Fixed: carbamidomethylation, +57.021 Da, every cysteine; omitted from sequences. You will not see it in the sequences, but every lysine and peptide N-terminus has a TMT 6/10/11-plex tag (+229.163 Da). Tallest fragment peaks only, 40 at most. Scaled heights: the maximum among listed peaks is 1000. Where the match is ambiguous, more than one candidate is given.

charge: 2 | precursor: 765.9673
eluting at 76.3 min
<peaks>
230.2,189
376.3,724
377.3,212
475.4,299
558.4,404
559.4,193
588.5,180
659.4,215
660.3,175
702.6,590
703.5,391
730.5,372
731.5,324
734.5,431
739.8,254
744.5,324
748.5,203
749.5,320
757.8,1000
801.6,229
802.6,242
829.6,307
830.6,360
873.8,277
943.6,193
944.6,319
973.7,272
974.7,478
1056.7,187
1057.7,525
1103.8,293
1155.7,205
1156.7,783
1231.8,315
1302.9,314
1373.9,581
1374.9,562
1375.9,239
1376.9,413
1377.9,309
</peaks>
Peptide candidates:
1) AQETAVNLVK	0.99
Calculated mass: 1529.9183 Da
Intensity explained: 32%
Cleavages seen: 7 of 9
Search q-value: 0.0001
Protein match: Centriolin (CNTRL, Q7Z7A1)
Position in protein: 1484-1493
Protein's organism: Homo sapiens
Measured neutral mass: 1529.920 Da
Residues the ladder does not order: A1-E3
Marked peaks:
<peaks>
230.2,189 (unknown)
376.3,724 (y1+)
377.3,212 (y1+ 13C)
475.4,299 (y2+)
558.4,404 (b3+)
559.4,193 (b3+ 13C)
588.5,180 (y3+)
659.4,215 (b4+)
660.3,175 (unknown)
702.6,590 (y4+)
703.5,391 (unknown)
730.5,372 (b5+)
731.5,324 (unknown)
734.5,431 (unknown)
739.8,254 (unknown)
744.5,324 (unknown)
748.5,203 (unknown)
749.5,320 (unknown)
757.8,1000 (unknown)
801.6,229 (y5+)
802.6,242 (unknown)
829.6,307 (b6+)
830.6,360 (unknown)
873.8,277 (unknown)
943.6,193 (b7+)
944.6,319 (unknown)
973.7,272 (y7+)
974.7,478 (unknown)
1056.7,187 (b8+)
1057.7,525 (unknown)
1103.8,293 (unknown)
1155.7,205 (b9+)
1156.7,783 (unknown)
1231.8,315 (unknown)
1302.9,314 (unknown)
1373.9,581 (unknown)
1374.9,562 (unknown)
1375.9,239 (unknown)
1376.9,413 (unknown)
1377.9,309 (unknown)
</peaks>

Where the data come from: The sample originates from Homo sapiens. Recorded for this sample: run type: fraction series; strain: Jurkat; material: cells; health: T-cell acute lymphoblastic leukemia cell line; time: 4 hours; tmt channels: vehicle (DMSO) x3, ALV1 1 µM, ALV2 1 µM; fraction: 12. Protease: trypsin. Acquisition: CID on Orbitrap Fusion Lumos. Fragment masses are of low resolution, good to about 0.5 m/z.